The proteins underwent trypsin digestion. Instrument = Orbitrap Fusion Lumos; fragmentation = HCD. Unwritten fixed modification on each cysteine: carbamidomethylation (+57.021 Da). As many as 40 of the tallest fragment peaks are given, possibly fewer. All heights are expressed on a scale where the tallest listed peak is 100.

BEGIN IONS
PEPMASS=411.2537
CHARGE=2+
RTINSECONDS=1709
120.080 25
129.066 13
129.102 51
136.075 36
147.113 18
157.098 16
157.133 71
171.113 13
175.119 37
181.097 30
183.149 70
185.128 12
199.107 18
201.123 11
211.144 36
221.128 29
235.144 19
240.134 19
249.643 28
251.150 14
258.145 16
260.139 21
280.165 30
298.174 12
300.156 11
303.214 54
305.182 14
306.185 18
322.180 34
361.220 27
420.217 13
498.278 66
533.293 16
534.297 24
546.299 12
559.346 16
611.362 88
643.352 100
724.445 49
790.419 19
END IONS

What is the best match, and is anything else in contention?
* PLLHSVR, probability 0.98

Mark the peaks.
m/z 175.119: y1
m/z 361.220: y3
m/z 498.278: y4
m/z 249.643: y4 2+
m/z 611.362: y5
m/z 306.185: y5 2+
m/z 724.445: y6
m/z 211.144: b2
m/z 183.149: a2